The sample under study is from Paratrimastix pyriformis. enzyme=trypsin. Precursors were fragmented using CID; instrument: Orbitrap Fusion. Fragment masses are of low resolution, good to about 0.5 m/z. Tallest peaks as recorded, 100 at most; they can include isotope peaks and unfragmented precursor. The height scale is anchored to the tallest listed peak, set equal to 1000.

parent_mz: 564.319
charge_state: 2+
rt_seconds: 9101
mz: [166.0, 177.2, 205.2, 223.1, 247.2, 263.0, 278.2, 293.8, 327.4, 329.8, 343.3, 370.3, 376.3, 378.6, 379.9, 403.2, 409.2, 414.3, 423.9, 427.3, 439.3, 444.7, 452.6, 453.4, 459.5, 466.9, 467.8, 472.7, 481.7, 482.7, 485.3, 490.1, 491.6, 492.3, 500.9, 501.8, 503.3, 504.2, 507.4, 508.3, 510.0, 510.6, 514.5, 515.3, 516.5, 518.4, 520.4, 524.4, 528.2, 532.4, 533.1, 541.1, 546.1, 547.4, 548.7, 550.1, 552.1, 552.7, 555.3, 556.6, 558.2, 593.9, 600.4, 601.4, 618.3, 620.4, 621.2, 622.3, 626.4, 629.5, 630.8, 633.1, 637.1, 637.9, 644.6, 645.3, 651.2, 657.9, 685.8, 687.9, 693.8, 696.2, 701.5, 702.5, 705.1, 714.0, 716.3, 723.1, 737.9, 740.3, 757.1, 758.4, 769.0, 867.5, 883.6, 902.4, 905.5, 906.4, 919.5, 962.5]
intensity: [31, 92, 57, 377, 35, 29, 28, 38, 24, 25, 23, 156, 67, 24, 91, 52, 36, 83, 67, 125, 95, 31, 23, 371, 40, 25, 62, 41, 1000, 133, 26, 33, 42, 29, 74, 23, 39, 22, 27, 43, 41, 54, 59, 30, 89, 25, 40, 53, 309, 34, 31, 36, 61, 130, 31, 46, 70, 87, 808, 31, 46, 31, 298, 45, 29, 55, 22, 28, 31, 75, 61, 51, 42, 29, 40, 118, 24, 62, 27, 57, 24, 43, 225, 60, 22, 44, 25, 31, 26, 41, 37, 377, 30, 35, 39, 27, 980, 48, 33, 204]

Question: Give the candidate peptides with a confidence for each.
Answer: [+229.1629]-LASVTGFGF
How sure: firm, 99%

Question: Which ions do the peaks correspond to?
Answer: 166.0 = y1+; 223.1 = y2+; 370.3 = y3+; 427.3 = y4+; 528.2 = y5+; 343.3 = b1+; 414.3 = b2+; 600.4 = b4+; 701.5 = b5+; 758.4 = b6+; 905.5 = b7+; 962.5 = b8+; 555.3 = p-H2O++; 601.4 = b4+ 13C; 702.5 = b5+ 13C; 906.4 = b7+ 13C

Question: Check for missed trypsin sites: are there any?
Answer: No site was missed.

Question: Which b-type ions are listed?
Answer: b1, b2, b4, b5, b6, b7 and b8.

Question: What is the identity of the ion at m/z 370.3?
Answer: m/z 370.3 corresponds to y3+, i.e. the last 3 residues (FGF), charge 1+.

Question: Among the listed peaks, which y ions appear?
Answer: y1, y2, y3, y4 and y5.